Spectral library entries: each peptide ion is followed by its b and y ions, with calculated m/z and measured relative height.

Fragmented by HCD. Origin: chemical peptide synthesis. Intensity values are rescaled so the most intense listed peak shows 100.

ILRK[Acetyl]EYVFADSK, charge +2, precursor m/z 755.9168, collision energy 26
1364.721 18.0 = b11
1277.689 100.0 = b10
1162.662 25.0 = b9
1128.557 5.0 = y9
1091.625 23.0 = b8
944.556 38.0 = b7
845.488 11.0 = b6
829.409 5.0 = y7
682.864 2.0 = b11++
682.425 11.0 = b5
666.346 3.0 = y6
642.833 2.0 = y10++
639.348 10.0 = b10++
567.277 24.0 = y5
546.316 2.0 = b8++
472.782 5.0 = b7++
423.248 2.0 = b6++
420.209 19.0 = y4
383.277 2.0 = b3
349.172 19.0 = y3
234.145 85.0 = y2
227.175 1.0 = b2
147.113 16.0 = y1

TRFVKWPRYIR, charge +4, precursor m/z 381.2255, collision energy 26
632.388 18.0 = b5
559.335 5.0 = y8++
536.314 3.0 = b8++
509.801 61.0 = y7++
504.293 29.0 = b4
474.282 4.0 = y10+++
451.266 4.0 = y3
445.753 100.0 = y6++
422.249 3.0 = y9+++
409.737 10.0 = b6++
405.224 27.0 = b3
373.226 2.0 = y8+++
357.879 2.0 = b8+++
352.714 85.0 = y5++
340.203 5.0 = y7+++
297.505 2.0 = y6+++
288.203 3.0 = y2
258.156 10.0 = b2
175.119 6.0 = y1

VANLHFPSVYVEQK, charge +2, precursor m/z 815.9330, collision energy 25
1356.695 23.5 = b12
1233.626 35.3 = y10
1227.652 17.7 = b11
1096.567 61.8 = y9
965.520 11.8 = b9
949.499 100.0 = y8
766.399 11.8 = y13++
730.880 20.6 = y12++
682.367 76.5 = b6
666.346 11.8 = y5
617.317 29.4 = y10++
535.299 38.2 = b5
404.214 17.7 = y3
398.240 11.8 = b4
285.156 20.6 = b3
275.171 20.6 = y2
147.113 11.8 = y1

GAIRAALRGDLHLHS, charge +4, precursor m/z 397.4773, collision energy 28
672.897 14.0 = b13++
616.355 13.0 = b12++
559.807 2.0 = y10++
547.825 13.0 = b11++
524.288 1.0 = y9++
510.627 4.0 = y14+++
494.620 3.0 = b14+++
493.252 4.0 = y4
491.283 100.0 = b10++
486.948 21.0 = y13+++
449.253 2.0 = y12+++
411.239 3.0 = b12+++
405.259 5.0 = b8++
398.251 5.0 = b4
389.696 1.0 = y7++
356.193 10.0 = y3
303.672 26.0 = y5++
247.130 11.0 = y4++
243.109 10.0 = y2
235.148 2.0 = b5++
129.066 3.0 = b2
106.050 17.0 = y1

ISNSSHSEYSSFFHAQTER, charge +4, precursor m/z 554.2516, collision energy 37
1588.703 3.0 = y13
1501.671 3.0 = y12
1372.628 5.0 = y11
1209.565 10.0 = y10
1122.533 8.0 = y9
1035.501 10.0 = y8
950.416 1.0 = y16++
906.900 3.0 = y15++
888.432 31.0 = y7
863.384 8.0 = y14++
794.855 20.0 = y13++
751.339 7.0 = y12++
741.364 75.0 = y6
700.972 14.0 = y18+++
686.818 11.0 = y11++
671.961 4.0 = y17+++
637.615 1.0 = b17+++
633.947 4.0 = y16+++
604.936 7.0 = y15+++
604.305 100.0 = y5
575.925 13.0 = y14+++
561.770 6.0 = y9++
533.268 33.0 = y4
518.254 6.0 = y8++
444.720 15.0 = y7++
405.209 11.0 = y3
371.186 52.0 = y6++
304.162 4.0 = y2
201.123 11.0 = b2
175.119 27.0 = y1

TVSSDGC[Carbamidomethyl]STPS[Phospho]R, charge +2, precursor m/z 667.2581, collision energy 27
1133.393 100.0 = y10
1046.361 22.0 = y9
959.329 17.0 = y8
895.346 6.0 = b9
844.302 24.0 = y7
787.280 7.0 = y6
707.266 3.0 = b7
627.250 11.0 = y5
616.734 2.0 = y11++
567.200 28.0 = y10++
540.218 8.0 = y4
490.214 9.0 = b5
439.170 18.0 = y3
288.155 24.0 = b3
201.123 95.0 = b2
175.119 4.0 = y1